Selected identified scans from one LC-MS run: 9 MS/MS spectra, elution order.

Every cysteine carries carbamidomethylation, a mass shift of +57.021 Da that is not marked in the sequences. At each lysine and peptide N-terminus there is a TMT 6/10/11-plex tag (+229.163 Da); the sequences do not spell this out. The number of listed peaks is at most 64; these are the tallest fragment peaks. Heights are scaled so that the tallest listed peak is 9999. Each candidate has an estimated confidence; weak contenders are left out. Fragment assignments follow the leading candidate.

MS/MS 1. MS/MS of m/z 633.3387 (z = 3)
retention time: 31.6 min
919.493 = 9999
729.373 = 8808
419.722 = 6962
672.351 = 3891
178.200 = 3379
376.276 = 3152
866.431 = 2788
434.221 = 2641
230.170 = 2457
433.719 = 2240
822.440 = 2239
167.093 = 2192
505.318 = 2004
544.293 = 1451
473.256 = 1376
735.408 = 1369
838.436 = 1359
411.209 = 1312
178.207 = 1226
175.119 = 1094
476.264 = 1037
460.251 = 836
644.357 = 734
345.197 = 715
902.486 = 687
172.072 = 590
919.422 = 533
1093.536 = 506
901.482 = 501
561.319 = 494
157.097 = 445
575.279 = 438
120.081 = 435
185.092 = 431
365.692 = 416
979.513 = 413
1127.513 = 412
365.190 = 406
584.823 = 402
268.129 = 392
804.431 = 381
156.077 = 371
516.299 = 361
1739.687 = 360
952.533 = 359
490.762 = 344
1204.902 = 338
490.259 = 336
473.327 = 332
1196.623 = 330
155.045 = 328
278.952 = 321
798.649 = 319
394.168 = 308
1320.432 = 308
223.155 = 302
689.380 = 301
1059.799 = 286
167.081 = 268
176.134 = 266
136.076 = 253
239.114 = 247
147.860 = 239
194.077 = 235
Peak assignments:
- 919.493: y6
- 729.373: b5
- 672.351: b4
- 376.276: y1
- 866.431: b6
- 230.170: cleaved tag
- 433.719: b6^2+
- 822.440: y5
- 505.318: y2
- 544.293: b3
- 473.256: b2
- 735.408: y4
- 838.436: a6
- 460.251: y6^2+
- 644.357: a4
- 345.197: b1
- 901.482: y6-H2O
- 157.097: internal PS-CO
- 185.092: internal PS
- 979.513: b7
- 804.431: y5-H2O
- 516.299: a3
- 490.762: b7^2+ iso1
- 490.259: b7^2+
- 167.081: internal PS-H2O
Assignment: DQAQGHIPSTEEK (prob. 99%)
Precursor mass error: -0.2 ppm; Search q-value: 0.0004; Residues the ladder does not order: T10-E11

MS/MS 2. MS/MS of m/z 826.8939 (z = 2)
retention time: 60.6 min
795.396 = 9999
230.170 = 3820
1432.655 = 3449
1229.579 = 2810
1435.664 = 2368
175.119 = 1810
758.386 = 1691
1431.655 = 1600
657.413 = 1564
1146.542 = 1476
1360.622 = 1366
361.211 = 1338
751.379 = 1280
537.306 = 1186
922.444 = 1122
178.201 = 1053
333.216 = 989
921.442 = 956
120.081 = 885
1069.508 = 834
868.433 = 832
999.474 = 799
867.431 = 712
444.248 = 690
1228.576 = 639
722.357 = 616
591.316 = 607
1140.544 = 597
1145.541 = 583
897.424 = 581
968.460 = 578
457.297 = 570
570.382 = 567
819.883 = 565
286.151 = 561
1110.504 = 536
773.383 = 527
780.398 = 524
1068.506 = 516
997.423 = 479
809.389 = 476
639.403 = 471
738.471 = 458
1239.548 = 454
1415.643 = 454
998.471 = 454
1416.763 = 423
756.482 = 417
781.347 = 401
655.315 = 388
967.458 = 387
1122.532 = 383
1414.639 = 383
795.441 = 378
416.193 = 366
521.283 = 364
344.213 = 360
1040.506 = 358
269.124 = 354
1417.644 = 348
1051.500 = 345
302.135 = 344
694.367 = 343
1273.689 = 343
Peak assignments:
- 230.170: cleaved tag
- 175.119: y1
- 361.211: b1
- 333.216: a1
- 120.081: imm. F
- 867.431: y8
- 444.248: b2-CH4SO
- 1228.576: y11-CH4SO
- 722.357: b4-CH4SO
- 591.316: b3-CH4SO
- 1145.541: y10
- 286.151: y2-NH3
- 780.398: y7
- 1068.506: b8-CH4SO
- 809.389: b5-CH4SO
- 998.471: y9
- 655.315: b3
- 967.458: b7-CH4SO
- 521.283: y4
Assignment: MM[+15.9949]FMSSATAFQR (prob. 85%)
Precursor mass error: +0.5 ppm; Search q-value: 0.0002; Residues the ladder does not order: S6-T8, A9-Q11

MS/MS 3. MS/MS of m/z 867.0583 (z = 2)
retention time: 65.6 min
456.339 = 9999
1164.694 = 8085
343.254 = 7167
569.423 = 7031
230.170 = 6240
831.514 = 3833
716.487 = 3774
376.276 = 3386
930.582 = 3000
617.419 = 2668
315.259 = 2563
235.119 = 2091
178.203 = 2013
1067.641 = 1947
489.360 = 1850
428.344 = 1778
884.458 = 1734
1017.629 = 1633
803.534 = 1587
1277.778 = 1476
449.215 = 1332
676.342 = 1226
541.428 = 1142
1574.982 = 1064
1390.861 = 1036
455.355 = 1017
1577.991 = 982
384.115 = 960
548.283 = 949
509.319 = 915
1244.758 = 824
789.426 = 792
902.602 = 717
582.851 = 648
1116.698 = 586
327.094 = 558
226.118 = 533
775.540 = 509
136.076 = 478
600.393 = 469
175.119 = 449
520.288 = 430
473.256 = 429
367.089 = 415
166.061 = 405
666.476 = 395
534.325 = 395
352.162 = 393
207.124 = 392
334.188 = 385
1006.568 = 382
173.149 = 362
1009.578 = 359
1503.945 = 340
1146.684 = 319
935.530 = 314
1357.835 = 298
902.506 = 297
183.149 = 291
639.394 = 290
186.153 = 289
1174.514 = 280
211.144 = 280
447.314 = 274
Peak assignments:
- 456.339: b2
- 1164.694: y8
- 343.254: b1
- 569.423: b3
- 230.170: cleaved tag
- 831.514: y5
- 716.487: y4
- 376.276: y1
- 930.582: y6
- 617.419: y3
- 315.259: a1
- 235.119: internal PH
- 1067.641: y7
- 489.360: y2
- 428.344: a2
- 1017.629: b7
- 803.534: b5
- 1277.778: y9
- 449.215: internal PHVD
- 676.342: internal PHVDVQ
- 541.428: a3
- 1390.861: y10
- 548.283: internal PHVDV
- 509.319: b7^2+
- 1244.758: b9
- 902.602: b6
- 582.851: y8^2+
- 1116.698: b8
- 775.540: a5
- 600.393: y3-NH3
- 666.476: b4
- 534.325: y7^2+
- 352.162: internal HVD
- 207.124: internal PH-CO
- 334.188: internal PHV
- 1146.684: y8-H2O
- 1357.835: b10
- 183.149: internal LP-CO
- 639.394: y9^2+
- 211.144: internal LP
Assignment: LILPHVDVQLK (prob. 99%)
Precursor mass error: +0.2 ppm; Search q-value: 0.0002; Residues the ladder does not order: none

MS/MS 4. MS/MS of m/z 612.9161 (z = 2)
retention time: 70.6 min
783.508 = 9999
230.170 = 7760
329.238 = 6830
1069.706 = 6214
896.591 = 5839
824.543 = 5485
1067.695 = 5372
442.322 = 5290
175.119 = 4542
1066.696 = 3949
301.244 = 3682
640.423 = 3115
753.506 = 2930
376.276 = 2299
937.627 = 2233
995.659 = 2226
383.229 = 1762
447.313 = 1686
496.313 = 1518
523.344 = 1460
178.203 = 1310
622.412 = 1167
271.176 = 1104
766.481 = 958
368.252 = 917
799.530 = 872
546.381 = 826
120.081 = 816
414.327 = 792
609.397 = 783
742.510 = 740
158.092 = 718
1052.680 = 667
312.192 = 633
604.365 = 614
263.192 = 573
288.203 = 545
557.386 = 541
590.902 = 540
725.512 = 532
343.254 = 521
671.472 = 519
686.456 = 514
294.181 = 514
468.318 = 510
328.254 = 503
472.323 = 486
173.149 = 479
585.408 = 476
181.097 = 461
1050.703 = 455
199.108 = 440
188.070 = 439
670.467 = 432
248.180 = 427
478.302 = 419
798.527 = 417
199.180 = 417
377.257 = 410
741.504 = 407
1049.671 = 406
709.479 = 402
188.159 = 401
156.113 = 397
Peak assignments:
- 783.508: y7
- 230.170: cleaved tag
- 329.238: b1
- 896.591: y8
- 824.543: b6
- 442.322: b2
- 175.119: y1
- 301.244: a1
- 640.423: b4
- 753.506: b5
- 937.627: b7
- 383.229: internal PTLA
- 496.313: internal PTLAL
- 622.412: b4-H2O
- 271.176: y2-NH3
- 766.481: y7-NH3
- 414.327: a2
- 609.397: internal PTLALL
- 158.092: y1-NH3
- 312.192: internal IPT
- 288.203: y2
- 725.512: a5
- 686.456: y6
- 294.181: internal IPT-H2O
- 472.323: y4
- 585.408: y5
- 181.097: internal PT-H2O
- 1050.703: b8
- 199.108: internal PT
Assignment: VIPTLALLR (prob. 99%)
Precursor mass error: +0.7 ppm; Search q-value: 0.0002; Residues the ladder does not order: none

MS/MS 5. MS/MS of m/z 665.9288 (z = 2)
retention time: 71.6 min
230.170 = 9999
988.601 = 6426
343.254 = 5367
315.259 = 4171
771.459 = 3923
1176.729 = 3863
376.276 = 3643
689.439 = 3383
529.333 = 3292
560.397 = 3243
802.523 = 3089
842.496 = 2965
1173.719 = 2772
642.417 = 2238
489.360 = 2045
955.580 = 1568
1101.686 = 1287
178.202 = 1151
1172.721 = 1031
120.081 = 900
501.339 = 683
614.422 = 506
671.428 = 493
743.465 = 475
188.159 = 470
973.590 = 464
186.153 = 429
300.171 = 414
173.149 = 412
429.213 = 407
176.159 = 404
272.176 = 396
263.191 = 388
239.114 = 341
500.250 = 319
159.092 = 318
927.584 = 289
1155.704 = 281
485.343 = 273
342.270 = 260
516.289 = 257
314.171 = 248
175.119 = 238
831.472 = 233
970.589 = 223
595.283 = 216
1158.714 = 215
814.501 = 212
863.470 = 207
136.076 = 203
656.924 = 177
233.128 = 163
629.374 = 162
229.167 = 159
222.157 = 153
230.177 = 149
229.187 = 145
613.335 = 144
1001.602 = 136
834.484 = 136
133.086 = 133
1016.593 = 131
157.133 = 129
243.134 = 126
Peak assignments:
- 230.170: cleaved tag
- 988.601: y6
- 343.254: b1
- 315.259: a1
- 771.459: b4
- 376.276: y1
- 689.439: y4
- 529.333: b2
- 560.397: y3
- 802.523: y5
- 842.496: b5
- 642.417: b3
- 489.360: y2
- 955.580: b6
- 501.339: a2
- 614.422: a3
- 671.428: y4-H2O
- 743.465: a4
- 300.171: internal WL
- 429.213: internal WLE
- 272.176: internal WL-CO
- 500.250: internal WLEA
- 159.092: imm. W
- 927.584: a6
- 314.171: internal LEA
- 970.589: y6-H2O
- 814.501: a5
- 656.924: precursor-H2O^2+
- 243.134: internal LE
Assignment: IWLEALK (prob. 95%)
Precursor mass error: +0.3 ppm; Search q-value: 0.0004; Residues the ladder does not order: none

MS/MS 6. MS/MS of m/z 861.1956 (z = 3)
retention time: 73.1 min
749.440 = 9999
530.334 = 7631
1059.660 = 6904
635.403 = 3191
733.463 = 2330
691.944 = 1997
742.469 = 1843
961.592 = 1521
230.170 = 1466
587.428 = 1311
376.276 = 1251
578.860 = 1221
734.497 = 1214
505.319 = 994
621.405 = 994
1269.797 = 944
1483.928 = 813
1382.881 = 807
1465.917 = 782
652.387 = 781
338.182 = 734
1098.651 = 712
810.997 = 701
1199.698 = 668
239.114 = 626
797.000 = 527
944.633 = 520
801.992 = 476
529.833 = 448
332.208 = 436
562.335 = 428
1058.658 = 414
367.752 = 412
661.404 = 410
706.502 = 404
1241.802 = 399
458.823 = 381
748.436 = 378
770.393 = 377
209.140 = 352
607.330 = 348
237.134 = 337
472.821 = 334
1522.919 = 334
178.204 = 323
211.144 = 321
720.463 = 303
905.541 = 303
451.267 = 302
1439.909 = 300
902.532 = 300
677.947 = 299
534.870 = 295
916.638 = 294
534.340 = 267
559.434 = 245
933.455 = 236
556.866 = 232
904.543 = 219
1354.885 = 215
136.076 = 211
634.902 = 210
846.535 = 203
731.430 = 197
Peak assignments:
- 749.440: y4
- 530.334: b5^2+
- 1059.660: b5
- 635.403: b7^2+
- 733.463: b9-H2O^2+
- 691.944: b8^2+
- 742.469: b9^2+
- 961.592: y6
- 230.170: cleaved tag
- 587.428: b1
- 376.276: y1
- 578.860: b6^2+
- 734.497: b2
- 505.319: y2
- 1269.797: b7
- 1483.928: b9
- 1382.881: b8
- 1465.917: b9-H2O
- 652.387: y3
- 338.182: internal THV
- 1098.651: y7
- 810.997: b10^2+
- 1199.698: y8
- 239.114: internal TH
- 944.633: b4
- 801.992: b10-H2O^2+
- 562.335: internal PLITH
- 367.752: b2^2+
- 661.404: internal PLITHV
- 706.502: a2
- 1241.802: a7
- 209.140: internal HV-CO
- 237.134: internal HV
- 472.821: b4^2+
- 1522.919: y11
- 211.144: internal PL
- 451.267: internal ITHV
- 916.638: a4
- 559.434: a1
- 1354.885: a8
- 731.430: y4-H2O
Assignment: KFPLDPLITHVLPFEK (prob. 99%)
Precursor mass error: -0.1 ppm; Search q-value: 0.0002; Residues the ladder does not order: P3-L4, V11-L12

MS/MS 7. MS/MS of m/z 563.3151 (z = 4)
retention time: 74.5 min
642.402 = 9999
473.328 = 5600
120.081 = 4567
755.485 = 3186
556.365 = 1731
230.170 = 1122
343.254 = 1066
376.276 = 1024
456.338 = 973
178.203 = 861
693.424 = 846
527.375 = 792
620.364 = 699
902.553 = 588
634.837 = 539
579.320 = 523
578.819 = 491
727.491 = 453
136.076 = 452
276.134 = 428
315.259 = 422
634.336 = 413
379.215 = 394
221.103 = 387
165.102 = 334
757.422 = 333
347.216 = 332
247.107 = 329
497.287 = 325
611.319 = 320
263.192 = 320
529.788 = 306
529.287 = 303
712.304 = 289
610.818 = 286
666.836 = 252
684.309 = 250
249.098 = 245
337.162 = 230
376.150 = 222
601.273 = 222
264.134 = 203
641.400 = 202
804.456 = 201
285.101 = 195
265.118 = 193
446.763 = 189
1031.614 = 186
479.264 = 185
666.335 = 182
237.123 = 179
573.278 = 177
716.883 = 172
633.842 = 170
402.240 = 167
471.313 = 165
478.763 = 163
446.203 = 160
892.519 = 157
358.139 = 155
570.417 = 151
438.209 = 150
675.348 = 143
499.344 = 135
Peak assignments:
- 642.402: b4
- 473.328: y2
- 120.081: imm. F
- 755.485: b5
- 556.365: y3-CH4SO
- 230.170: cleaved tag
- 343.254: b1
- 376.276: y1
- 456.338: b2
- 693.424: y4-CH4SO
- 527.375: b3
- 620.364: y3
- 902.553: b6
- 579.320: y8-CH4SO^2+ iso1
- 578.819: y8-CH4SO^2+
- 727.491: a5
- 136.076: imm. Y
- 276.134: internal FQ
- 315.259: a1
- 379.215: y4^2+
- 757.422: y4
- 347.216: y4-CH4SO^2+
- 247.107: internal YT-H2O
- 497.287: y7-CH4SO^2+
- 611.319: y8^2+ iso1
- 529.788: y7^2+ iso1
- 529.287: y7^2+
- 610.818: y8^2+
- 666.836: y9-NH3^2+ iso1
- 337.162: internal AQH
- 285.101: internal HM[+15.9949]
- 265.118: internal YT
- 446.763: y6-CH4SO^2+
- 479.264: y6^2+ iso1
- 666.335: y9-NH3^2+
- 237.123: internal YT-CO
- 478.763: y6^2+
- 892.519: y6-CH4SO
- 438.209: internal TAQH
Assignment: IIADIFQYTAQHM[+15.9949]PK (prob. 99%)
Precursor mass error: +1.3 ppm; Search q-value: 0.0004; Residues the ladder does not order: A10-Q11

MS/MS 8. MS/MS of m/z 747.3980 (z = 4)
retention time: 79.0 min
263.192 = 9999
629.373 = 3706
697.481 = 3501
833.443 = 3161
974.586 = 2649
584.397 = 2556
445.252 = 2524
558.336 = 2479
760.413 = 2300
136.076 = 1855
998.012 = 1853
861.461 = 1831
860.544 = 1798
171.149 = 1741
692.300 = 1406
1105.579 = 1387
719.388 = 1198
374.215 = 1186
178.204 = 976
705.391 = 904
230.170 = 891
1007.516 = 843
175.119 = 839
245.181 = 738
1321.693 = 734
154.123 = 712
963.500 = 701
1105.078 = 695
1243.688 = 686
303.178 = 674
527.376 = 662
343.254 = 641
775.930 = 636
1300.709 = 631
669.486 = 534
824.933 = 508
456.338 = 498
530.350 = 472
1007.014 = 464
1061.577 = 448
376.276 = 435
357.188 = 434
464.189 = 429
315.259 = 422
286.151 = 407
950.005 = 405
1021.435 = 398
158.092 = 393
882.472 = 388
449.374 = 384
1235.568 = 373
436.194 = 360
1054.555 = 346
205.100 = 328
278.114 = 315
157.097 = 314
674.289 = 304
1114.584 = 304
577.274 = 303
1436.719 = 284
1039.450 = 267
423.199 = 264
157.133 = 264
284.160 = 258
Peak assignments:
- 629.373: y7
- 697.481: b5
- 833.443: b14^2+
- 974.586: b7
- 584.397: b4
- 445.252: y5
- 558.336: y6
- 760.413: y8
- 136.076: imm. Y
- 998.012: b17-H2O^2+
- 861.461: y9
- 860.544: b6
- 1105.579: b19-NH3^2+
- 719.388: b12^2+
- 374.215: y4
- 230.170: cleaved tag
- 1007.516: b17^2+ iso1
- 175.119: y1
- 1321.693: y13
- 963.500: b16^2+
- 1105.078: b19-H2O^2+
- 1243.688: b10
- 303.178: y3
- 527.376: b3
- 343.254: b1
- 775.930: b13^2+
- 1300.709: b11
- 669.486: a5
- 824.933: b14-NH3^2+
- 456.338: b2
- 1007.014: b17^2+
- 1061.577: y11
- 357.188: y4-NH3
- 464.189: internal PGDGH
- 315.259: a1
- 286.151: y3-NH3
- 158.092: y1-NH3
- 1054.555: b18-H2O^2+
- 278.114: internal YN
- 577.274: internal PGDGHI
- 1436.719: y14
- 423.199: internal DGHI
Assignment: ILAGLYNPGDGHIDPYSLTMALAAGAR (prob. 99%)
Precursor mass error: +1.5 ppm; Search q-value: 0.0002; Residues the ladder does not order: P8-D10, P15-Y16, G25-A26

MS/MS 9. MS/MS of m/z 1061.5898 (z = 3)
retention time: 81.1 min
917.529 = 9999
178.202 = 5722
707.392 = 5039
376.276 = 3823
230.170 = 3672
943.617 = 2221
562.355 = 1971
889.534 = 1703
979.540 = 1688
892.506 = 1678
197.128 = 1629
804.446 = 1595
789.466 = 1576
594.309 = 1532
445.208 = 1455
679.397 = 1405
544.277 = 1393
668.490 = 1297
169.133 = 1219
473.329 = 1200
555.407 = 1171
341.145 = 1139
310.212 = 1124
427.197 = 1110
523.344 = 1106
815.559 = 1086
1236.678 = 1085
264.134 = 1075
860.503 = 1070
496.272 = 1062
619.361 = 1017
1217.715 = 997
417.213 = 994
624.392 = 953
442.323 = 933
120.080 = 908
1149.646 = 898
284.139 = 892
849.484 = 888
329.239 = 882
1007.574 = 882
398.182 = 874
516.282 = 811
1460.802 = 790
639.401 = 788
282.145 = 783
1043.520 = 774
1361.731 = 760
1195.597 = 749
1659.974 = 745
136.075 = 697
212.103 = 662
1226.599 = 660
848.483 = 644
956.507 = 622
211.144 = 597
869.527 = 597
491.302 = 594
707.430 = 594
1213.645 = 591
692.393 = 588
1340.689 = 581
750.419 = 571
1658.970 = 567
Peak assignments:
- 917.529: b7
- 707.392: b5
- 376.276: y1
- 230.170: cleaved tag
- 889.534: a7
- 979.540: y7-CH4SO
- 892.506: y6-CH4SO
- 804.446: b6
- 594.309: b4
- 445.208: internal PPSY
- 679.397: a5
- 544.277: internal PPSYV
- 310.212: internal PVI
- 523.344: y2
- 1236.678: y10-CH4SO
- 264.134: internal PPS-H2O
- 624.392: y3
- 120.080: imm. F
- 1149.646: y9-CH4SO
- 1460.802: b12
- 282.145: internal PPS
- 1361.731: b11
- 1659.974: y14-CH4SO iso1
- 136.075: imm. Y
- 956.507: y6
- 707.430: y4-CH4SO
- 1213.645: y9
- 1658.970: y14-CH4SO
Assignment: YSGGLPLPPSYVPVILSGLSGQM[+15.9949]TFK (prob. 90%)
Precursor mass error: -0.9 ppm; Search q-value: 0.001; Residues the ladder does not order: Y1-G4, P8-Y11, P13-S17, G18-S20, G21-M23

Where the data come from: The biological source of the sample is Mus musculus. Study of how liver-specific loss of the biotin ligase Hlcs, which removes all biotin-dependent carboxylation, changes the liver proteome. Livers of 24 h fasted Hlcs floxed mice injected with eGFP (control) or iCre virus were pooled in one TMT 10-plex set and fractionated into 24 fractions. The sample: run type: fraction series; material: liver; genotype: Hlcs floxed; time: 24 h fasted; tmt mix: eGFP-injected control and iCre-injected Hlcs liver knockout; fraction: 24. Digestion enzyme: trypsin. Fragment spectra were generated by HCD and measured on Orbitrap Fusion Lumos.